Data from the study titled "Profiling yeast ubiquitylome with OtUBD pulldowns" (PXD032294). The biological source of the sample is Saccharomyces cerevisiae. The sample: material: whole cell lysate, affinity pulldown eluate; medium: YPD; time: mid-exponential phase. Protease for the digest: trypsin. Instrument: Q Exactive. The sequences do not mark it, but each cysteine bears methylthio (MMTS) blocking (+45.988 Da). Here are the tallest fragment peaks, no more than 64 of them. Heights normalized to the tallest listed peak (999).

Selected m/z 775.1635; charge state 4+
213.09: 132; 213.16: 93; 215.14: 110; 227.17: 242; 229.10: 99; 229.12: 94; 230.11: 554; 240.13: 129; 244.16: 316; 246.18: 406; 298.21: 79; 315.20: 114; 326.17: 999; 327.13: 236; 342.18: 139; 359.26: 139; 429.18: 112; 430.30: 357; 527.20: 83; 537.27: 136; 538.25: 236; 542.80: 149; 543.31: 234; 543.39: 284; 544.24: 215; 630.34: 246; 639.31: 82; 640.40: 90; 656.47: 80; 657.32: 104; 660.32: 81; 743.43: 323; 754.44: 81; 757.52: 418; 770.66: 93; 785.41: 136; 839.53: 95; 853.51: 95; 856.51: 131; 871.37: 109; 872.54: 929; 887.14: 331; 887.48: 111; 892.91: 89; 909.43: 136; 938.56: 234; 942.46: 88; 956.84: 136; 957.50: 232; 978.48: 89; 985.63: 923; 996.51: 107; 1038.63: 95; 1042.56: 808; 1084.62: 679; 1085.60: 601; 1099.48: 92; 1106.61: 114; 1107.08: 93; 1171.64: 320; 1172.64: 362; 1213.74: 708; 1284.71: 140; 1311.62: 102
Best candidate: QTPIDMSLKPNDAESEKEVIDTILALVK (fairly high)
Mods: none
Molecular formula: C135H229N33O47S
Calculated monoisotopic mass: 3096.6264 Da
Backbone bonds with an ion: 12 of 27
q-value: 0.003
From protein: Pyruvate decarboxylase isozyme 1 (PDC1, P06169)
Protein positions: 182-209
Taxon: Saccharomyces cerevisiae
Specificity: one end was not made by the enzyme
Residues the ladder does not order: Q1-T2, P3-L8, P10-K17, E18-V19, V27-K28
Assignments:
213.09: 132 b2-NH3; 213.16: 93 int. VI; 215.14: 110 int. TI; 227.17: 242 int. IL; 229.10: 99 ?; 229.12: 94 int. ID; 230.11: 554 b2; 240.13: 129 ?; 244.16: 316 ?; 246.18: 406 y2; 298.21: 79 int. ILA; 315.20: 114 ?; 326.17: 999 int. PID; 327.13: 236 int. PND; 342.18: 139 ?; 359.26: 139 y3; 429.18: 112 ?; 430.30: 357 y4; 527.20: 83 ?; 537.27: 136 b5-H2O; 538.25: 236 b5-NH3; 542.80: 149 ?; 543.31: 234 ?; 543.39: 284 y5; 544.24: 215 int. PIDMS; 630.34: 246 ?; 639.31: 82 ?; 640.40: 90 ?; 656.47: 80 y6; 657.32: 104 ?; 660.32: 81 ?; 743.43: 323 ?; 754.44: 81 ?; 757.52: 418 y7; 770.66: 93 precursor-H2O^4+; 785.41: 136 ?; 839.53: 95 ?; 853.51: 95 ?; 856.51: 131 ?; 871.37: 109 ?; 872.54: 929 y8; 887.14: 331 ?; 887.48: 111 ?; 892.91: 89 ?; 909.43: 136 ?; 938.56: 234 ?; 942.46: 88 ?; 956.84: 136 y26^3+; 957.50: 232 ?; 978.48: 89 ?; 985.63: 923 y9; 996.51: 107 b9-H2O; 1038.63: 95 ?; 1042.56: 808 y19^2+; 1084.62: 679 ?; 1085.60: 601 ?; 1099.48: 92 ?; 1106.61: 114 y20^2+; 1107.08: 93 ?; 1171.64: 320 ?; 1172.64: 362 ?; 1213.74: 708 y11; 1284.71: 140 ?; 1311.62: 102 ?